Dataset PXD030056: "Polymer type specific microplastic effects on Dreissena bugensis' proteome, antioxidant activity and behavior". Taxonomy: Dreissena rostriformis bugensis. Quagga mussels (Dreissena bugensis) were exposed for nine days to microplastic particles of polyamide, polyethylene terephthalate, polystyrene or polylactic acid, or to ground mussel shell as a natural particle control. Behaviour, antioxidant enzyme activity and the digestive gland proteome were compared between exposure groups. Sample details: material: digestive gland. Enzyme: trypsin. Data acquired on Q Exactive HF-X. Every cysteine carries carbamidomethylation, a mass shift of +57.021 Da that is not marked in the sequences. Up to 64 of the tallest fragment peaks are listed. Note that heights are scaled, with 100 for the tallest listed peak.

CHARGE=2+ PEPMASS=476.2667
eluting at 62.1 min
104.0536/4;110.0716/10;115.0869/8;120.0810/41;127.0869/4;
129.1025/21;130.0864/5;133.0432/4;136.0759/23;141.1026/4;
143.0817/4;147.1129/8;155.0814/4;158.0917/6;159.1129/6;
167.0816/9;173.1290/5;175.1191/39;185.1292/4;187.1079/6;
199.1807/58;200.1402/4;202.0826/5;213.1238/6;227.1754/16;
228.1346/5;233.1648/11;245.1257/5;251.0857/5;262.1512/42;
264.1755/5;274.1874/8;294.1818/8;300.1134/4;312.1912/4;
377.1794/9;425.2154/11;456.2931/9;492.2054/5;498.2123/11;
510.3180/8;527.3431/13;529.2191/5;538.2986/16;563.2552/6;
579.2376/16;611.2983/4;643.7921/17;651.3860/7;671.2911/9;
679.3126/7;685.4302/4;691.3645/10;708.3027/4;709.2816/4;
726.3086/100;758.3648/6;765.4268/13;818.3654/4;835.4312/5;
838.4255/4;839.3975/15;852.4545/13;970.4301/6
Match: VSNLLYSR - 0.99
Modified residues: none; Monoisotopic mass: 950.5185 Da; Intensity explained: 26%; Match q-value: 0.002; Order not fixed by the main ion series: none
Interpreted peaks: {"262.1512": "y2", "175.1191": "y1", "136.0759": "imm. Y", "538.2986": "y4", "852.4545": "y7", "765.4268": "y6", "425.2154": "y3", "651.3860": "y5", "158.0917": "y1-17", "159.1129": "a2", "187.1079": "b2", "245.1257": "y2-17", "835.4312": "y7-17"}